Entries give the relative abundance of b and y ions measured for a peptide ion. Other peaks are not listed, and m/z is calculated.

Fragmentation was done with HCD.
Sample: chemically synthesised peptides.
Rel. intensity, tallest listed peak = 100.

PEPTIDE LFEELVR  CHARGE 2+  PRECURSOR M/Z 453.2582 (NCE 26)
645.357 (rel. int. 100) y5; 792.425 (rel. int. 37) y6; 516.314 (rel. int. 20) y4;
261.160 (rel. int. 15) b2; 175.119 (rel. int. 7) y1; 387.271 (rel. int. 7) y3;
274.187 (rel. int. 4) y2; 396.716 (rel. int. 4) y6^2; 390.202 (rel. int. 1) b3

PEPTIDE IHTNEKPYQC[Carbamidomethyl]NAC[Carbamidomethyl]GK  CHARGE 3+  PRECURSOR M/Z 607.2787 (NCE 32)
251.150 (rel. int. 100) b2; 785.343 (rel. int. 89) y13^2; 1097.450 (rel. int. 80) y9;
549.229 (rel. int. 34) y9^2; 709.276 (rel. int. 30) y6; 204.134 (rel. int. 20) y2;
364.165 (rel. int. 20) y3; 837.334 (rel. int. 20) y7; 613.276 (rel. int. 18) y10^2;
734.819 (rel. int. 17) y12^2; 147.113 (rel. int. 11) y1; 1000.398 (rel. int. 11) y8;
352.198 (rel. int. 10) b3; 435.202 (rel. int. 9) y4; 677.798 (rel. int. 8) y11^2;
853.872 (rel. int. 8) y14^2; 595.283 (rel. int. 7) b5; 1225.545 (rel. int. 6) y10;
723.378 (rel. int. 3) b6; 466.241 (rel. int. 2) b4; 492.251 (rel. int. 2) b8^2;
636.296 (rel. int. 2) b10^2; 1354.588 (rel. int. 2) y11; 410.719 (rel. int. 1) b7^2;
556.280 (rel. int. 1) b9^2; 728.836 (rel. int. 1) b12^2

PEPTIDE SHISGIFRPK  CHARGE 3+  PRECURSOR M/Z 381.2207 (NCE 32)
225.098 (rel. int. 100) b2; 547.335 (rel. int. 100) y4; 338.182 (rel. int. 25) b3;
482.236 (rel. int. 24) b5; 804.473 (rel. int. 24) y7; 400.267 (rel. int. 19) y3;
244.166 (rel. int. 17) y2; 717.441 (rel. int. 13) y6; 274.171 (rel. int. 10) y4^2;
147.113 (rel. int. 6) y1; 402.740 (rel. int. 5) y7^2; 660.419 (rel. int. 5) y5;
425.214 (rel. int. 4) b4; 359.224 (rel. int. 3) y6^2; 330.713 (rel. int. 2) y5^2;
595.320 (rel. int. 2) b6; 449.748 (rel. int. 1) b8^2; 459.282 (rel. int. 1) y8^2

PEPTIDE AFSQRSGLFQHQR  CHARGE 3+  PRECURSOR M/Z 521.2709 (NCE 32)
672.350 (rel. int. 100) y11^2; 745.884 (rel. int. 20) y12^2; 568.295 (rel. int. 17) y4;
440.236 (rel. int. 15) y3; 175.119 (rel. int. 12) y1; 847.442 (rel. int. 11) b8;
628.834 (rel. int. 10) y10^2; 219.113 (rel. int. 8) b2; 303.178 (rel. int. 8) y2;
715.363 (rel. int. 8) y5; 358.185 (rel. int. 5) y5^2; 220.622 (rel. int. 4) y3^2;
734.358 (rel. int. 4) b7; 497.759 (rel. int. 3) b9^2; 972.501 (rel. int. 3) y8;
994.510 (rel. int. 3) b9

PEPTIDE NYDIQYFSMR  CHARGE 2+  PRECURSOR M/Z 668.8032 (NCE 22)
1059.493 (rel. int. 100) y8; 831.382 (rel. int. 78) y6; 278.114 (rel. int. 68) b2;
393.140 (rel. int. 54) b3; 703.323 (rel. int. 45) y5; 944.466 (rel. int. 38) y7;
540.260 (rel. int. 29) y4; 506.225 (rel. int. 23) b4; 393.191 (rel. int. 18) y3;
175.119 (rel. int. 8) y1; 611.782 (rel. int. 8) y9^2; 634.283 (rel. int. 8) b5;
306.159 (rel. int. 5) y2; 797.346 (rel. int. 5) b6; 416.195 (rel. int. 3) y6^2

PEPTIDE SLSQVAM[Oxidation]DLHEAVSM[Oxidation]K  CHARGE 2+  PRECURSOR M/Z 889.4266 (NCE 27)
789.369 (rel. int. 100) y14^2; 1263.571 (rel. int. 95) y11; 381.180 (rel. int. 73) y3;
1397.673 (rel. int. 60) b13; 1298.604 (rel. int. 31) b12; 201.123 (rel. int. 30) b2;
745.853 (rel. int. 30) y13^2; 1227.567 (rel. int. 30) b11; 515.282 (rel. int. 29) b5;
1192.534 (rel. int. 28) y10; 480.249 (rel. int. 26) y4; 1362.639 (rel. int. 26) y12;
817.387 (rel. int. 25) y7; 1045.498 (rel. int. 24) y9; 416.214 (rel. int. 23) b4;
551.286 (rel. int. 22) y5; 632.289 (rel. int. 21) y11^2; 930.471 (rel. int. 21) y8;
680.328 (rel. int. 20) y6; 681.823 (rel. int. 17) y12^2; 147.113 (rel. int. 14) y1;
294.148 (rel. int. 11) y2; 649.806 (rel. int. 11) b12^2; 733.355 (rel. int. 9) b7;
1484.705 (rel. int. 9) b14

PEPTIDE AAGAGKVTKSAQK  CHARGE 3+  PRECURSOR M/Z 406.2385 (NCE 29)
537.817 (rel. int. 100) y11^2; 573.336 (rel. int. 31) y12^2; 143.081 (rel. int. 18) b2;
473.788 (rel. int. 15) y9^2; 509.306 (rel. int. 11) y10^2; 147.113 (rel. int. 10) y1;
761.452 (rel. int. 9) y7; 662.383 (rel. int. 8) y6; 433.241 (rel. int. 5) y4;
200.103 (rel. int. 4) b3; 445.277 (rel. int. 3) y8^2; 561.336 (rel. int. 3) y5;
275.171 (rel. int. 2) y2; 346.208 (rel. int. 2) y3; 946.568 (rel. int. 1) y9

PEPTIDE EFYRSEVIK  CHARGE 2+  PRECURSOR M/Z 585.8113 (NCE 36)
812.357 (rel. int. 100) b6; 911.426 (rel. int. 88) b7; 147.113 (rel. int. 59) y1;
1024.510 (rel. int. 26) b8; 260.197 (rel. int. 20) y2; 683.315 (rel. int. 6) b5;
596.283 (rel. int. 5) b4; 359.265 (rel. int. 2) y3; 406.682 (rel. int. 2) b6^2;
521.290 (rel. int. 2) y8^2; 575.340 (rel. int. 2) y5

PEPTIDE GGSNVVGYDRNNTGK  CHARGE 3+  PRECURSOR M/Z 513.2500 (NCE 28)
562.278 (rel. int. 100) y10^2; 512.744 (rel. int. 55) y9^2; 611.812 (rel. int. 23) y11^2;
668.834 (rel. int. 14) y12^2; 202.082 (rel. int. 7) b3; 712.350 (rel. int. 7) y13^2;
415.194 (rel. int. 5) b5; 115.050 (rel. int. 3) b2; 484.233 (rel. int. 3) y8^2;
204.134 (rel. int. 2) y2; 316.125 (rel. int. 2) b4; 1024.481 (rel. int. 2) y9;
147.113 (rel. int. 1) y1; 345.188 (rel. int. 1) y6^2; 402.702 (rel. int. 1) y7^2

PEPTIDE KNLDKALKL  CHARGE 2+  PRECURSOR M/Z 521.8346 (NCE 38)
260.197 (rel. int. 100) y2; 783.472 (rel. int. 62) b7; 471.256 (rel. int. 50) b4;
670.388 (rel. int. 31) b6; 914.567 (rel. int. 31) y8; 132.102 (rel. int. 25) y1;
243.145 (rel. int. 25) b2; 356.229 (rel. int. 25) b3; 599.351 (rel. int. 25) b5;
687.440 (rel. int. 25) y6; 800.524 (rel. int. 25) y7; 373.281 (rel. int. 19) y3;
572.413 (rel. int. 19) y5; 444.318 (rel. int. 12) y4; 456.287 (rel. int. 12) b8^2